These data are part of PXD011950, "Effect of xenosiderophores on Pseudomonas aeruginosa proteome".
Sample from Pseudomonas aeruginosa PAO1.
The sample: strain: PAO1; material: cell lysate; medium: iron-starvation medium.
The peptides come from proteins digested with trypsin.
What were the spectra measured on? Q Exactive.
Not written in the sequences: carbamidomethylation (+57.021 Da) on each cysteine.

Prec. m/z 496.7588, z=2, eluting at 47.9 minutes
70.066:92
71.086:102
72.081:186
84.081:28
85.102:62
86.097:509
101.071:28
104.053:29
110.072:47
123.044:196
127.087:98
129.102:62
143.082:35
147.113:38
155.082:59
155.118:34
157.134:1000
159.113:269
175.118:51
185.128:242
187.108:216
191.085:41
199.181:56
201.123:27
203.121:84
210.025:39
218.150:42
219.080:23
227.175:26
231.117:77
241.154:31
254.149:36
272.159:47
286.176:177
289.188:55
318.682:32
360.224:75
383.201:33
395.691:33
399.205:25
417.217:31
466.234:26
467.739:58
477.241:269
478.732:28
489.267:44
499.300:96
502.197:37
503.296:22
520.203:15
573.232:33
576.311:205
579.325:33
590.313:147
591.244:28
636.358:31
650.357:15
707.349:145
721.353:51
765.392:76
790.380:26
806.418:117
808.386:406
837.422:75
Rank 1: AISMTEAAAK
Confidence: secure
PTMs: none
Precursor mass error: +2.2 ppm
Bonds covered: 8 of 9
Observed mass: 991.503 Da
Peaks accounted for:
m/z 84.081: imm. K-NH3
m/z 86.097: imm. L/I
m/z 104.053: imm. M
m/z 129.102: y1-H2O
m/z 143.082: int. AA
m/z 147.113: y1
m/z 157.134: a2
m/z 185.128: b2
m/z 191.085: int. SM-CO
m/z 201.123: y2-NH3
m/z 218.150: y2
m/z 219.080: int. SM
m/z 254.149: b3-H2O
m/z 272.159: b3
m/z 289.188: y3
m/z 360.224: y4
m/z 395.691: y8-H2O 2+
m/z 489.267: y5
m/z 590.313: y6
m/z 721.353: y7
m/z 790.380: y8-H2O
m/z 808.386: y8